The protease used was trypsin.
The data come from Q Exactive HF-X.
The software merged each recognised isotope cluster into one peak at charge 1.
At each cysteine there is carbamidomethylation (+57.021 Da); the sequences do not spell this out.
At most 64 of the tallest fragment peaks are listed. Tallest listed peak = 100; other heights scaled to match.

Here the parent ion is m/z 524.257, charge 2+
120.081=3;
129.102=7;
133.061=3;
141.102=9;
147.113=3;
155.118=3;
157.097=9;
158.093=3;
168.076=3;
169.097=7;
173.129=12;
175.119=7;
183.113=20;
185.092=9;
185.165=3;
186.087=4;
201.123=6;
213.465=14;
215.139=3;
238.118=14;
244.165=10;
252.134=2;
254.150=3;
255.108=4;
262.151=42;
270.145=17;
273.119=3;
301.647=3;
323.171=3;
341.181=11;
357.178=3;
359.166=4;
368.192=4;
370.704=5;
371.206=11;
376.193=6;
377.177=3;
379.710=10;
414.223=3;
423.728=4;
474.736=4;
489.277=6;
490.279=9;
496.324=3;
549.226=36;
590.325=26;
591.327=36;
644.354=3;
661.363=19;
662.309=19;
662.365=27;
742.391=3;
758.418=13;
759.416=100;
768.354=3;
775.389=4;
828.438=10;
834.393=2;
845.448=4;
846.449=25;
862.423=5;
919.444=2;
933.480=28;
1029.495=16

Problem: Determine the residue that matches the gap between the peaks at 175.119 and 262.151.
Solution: Observed difference: 87.032. Matching residue: serine (S). Residue mass: 87.032.

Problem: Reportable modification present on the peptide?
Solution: No, there is none to report.

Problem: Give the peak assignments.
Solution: 175.119: y1 | 262.151: y2 | 377.177: y3 | 549.226: y5 | 662.309: y6 | 775.389: y7 | 862.423: y8 | 919.444: y9 | 186.087: b2 | 273.119: b3 | 359.166: y3-H2O | 168.076: b2-H2O | 255.108: b3-H2O | 368.192: b4-H2O | 768.354: b8-H2O | 158.093: a2

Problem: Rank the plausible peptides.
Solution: QGSLLGDDSR
Confidence: 99%

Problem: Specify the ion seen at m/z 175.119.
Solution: The ion y1 gives the peak at m/z 175.119; it corresponds to the last residue (R), charge 1+.

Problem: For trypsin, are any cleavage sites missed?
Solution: Missed cleavages: none.